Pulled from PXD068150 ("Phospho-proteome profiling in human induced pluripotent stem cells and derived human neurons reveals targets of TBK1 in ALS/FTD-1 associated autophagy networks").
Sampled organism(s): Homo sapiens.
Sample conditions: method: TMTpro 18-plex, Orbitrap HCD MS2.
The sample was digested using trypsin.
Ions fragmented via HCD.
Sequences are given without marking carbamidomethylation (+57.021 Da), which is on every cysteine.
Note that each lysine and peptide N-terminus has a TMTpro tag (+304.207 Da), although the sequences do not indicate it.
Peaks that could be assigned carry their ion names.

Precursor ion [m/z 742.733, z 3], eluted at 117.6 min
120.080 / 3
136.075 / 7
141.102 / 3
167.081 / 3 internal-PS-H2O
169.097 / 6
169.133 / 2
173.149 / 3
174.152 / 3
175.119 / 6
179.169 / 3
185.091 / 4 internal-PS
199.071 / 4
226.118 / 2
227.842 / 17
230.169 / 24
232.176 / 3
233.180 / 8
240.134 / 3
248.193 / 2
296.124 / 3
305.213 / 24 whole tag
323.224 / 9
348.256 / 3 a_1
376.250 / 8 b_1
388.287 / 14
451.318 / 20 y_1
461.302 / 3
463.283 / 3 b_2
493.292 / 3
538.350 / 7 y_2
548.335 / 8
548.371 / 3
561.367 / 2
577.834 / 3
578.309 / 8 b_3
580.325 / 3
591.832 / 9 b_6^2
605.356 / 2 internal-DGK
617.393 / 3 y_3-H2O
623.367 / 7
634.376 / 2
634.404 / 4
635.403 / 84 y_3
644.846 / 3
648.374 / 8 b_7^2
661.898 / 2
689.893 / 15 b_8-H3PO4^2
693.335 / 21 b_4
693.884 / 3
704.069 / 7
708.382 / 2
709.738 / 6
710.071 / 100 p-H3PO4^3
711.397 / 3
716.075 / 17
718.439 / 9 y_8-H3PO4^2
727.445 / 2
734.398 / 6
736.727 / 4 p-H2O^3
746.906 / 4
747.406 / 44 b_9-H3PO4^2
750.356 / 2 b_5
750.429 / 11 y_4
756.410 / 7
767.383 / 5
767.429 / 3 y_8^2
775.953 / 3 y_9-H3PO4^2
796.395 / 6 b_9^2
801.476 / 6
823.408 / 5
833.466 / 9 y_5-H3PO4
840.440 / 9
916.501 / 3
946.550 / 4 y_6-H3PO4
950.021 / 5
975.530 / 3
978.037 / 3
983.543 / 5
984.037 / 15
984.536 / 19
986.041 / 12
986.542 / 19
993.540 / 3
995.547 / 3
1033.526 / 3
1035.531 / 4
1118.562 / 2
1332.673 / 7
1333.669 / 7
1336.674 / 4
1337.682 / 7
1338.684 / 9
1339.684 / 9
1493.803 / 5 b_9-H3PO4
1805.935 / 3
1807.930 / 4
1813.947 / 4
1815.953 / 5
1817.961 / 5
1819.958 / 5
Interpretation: ASDDGKLT[Phospho]DPSK, very high, 99%
Modifications: phosphorylation on T8 | Formula: C74[13C]21H160N17[15N]6O34P | Matched intensity: 50% | Bond coverage: 11 of 11 | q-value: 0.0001